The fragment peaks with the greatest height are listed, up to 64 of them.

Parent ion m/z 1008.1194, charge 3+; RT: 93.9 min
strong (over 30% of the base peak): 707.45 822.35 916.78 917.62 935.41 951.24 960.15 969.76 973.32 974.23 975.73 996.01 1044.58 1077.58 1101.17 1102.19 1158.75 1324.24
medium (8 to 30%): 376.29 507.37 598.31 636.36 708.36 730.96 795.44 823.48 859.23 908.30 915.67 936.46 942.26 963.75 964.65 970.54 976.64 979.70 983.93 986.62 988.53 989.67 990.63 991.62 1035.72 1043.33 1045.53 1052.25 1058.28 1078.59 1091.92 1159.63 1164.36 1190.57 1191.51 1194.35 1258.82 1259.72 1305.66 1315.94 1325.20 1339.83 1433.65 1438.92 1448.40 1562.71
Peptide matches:
1. KSEPSS[Phospho]PDHGSSAIEQDLAALDAEMTQK 65%
2. KSEPS[Phospho]SPDHGSSAIEQDLAALDAEMTQK 15%
3. KS[Phospho]EPSSPDHGSSAIEQDLAALDAEMTQK 15%
Positional isomers that this scan does not fully resolve.
Neutral mass: 3021.336 Da
Peak identities (first sequence): 975.73 = precursor-H3PO4^3 | 1044.58 = b20^2 | 1101.17 = b21^2 | 822.35 = y7 | 1077.58 = y10 | 935.41 = y8 | 1158.75 = b22^2 | 960.15 = b19-H3PO4^2 | 1324.24 = b25^2 | 973.32 = b18^2 | 707.45 = y6 | 916.78 = b17^2 or b26^3 | 823.48 = y7 13C | 859.23 = b16^2 | 1190.57 = y11 | 1258.82 = b24^2 | 908.30 = b8 | 1339.83 = y25^2 | 936.46 = y8 13C | 730.96 = b14^2 | 507.37 = y4 | 1194.35 = b23^2 | 1052.25 = b21-H3PO4^2 | 795.44 = b15^2 | 1438.92 = b27^2 or y27-H2O^2 | 1078.59 = y10 13C | 1091.92 = b21-H2O^2 | 1164.36 = y22^2 | 376.29 = y3 | 1058.28 = y20^2 | 1191.51 = y11 13C | 989.67 = y19^2 | 636.36 = y5 | 708.36 = y6 13C | 1305.66 = y12 | 988.53 = y9-H2O | 598.31 = b6-H3PO4 | 1433.65 = y13 | 1562.71 = y14

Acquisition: Species of origin: Mus musculus. Conditions of this sample: material: hippocampus; time: 9 months of age; extract: TiO2-enriched phosphopeptides. Enzyme used for proteolysis: trypsin. Recorded with CID fragmentation (instrument: LTQ Orbitrap Elite). The fragment scans are low resolution (about ±0.5 m/z).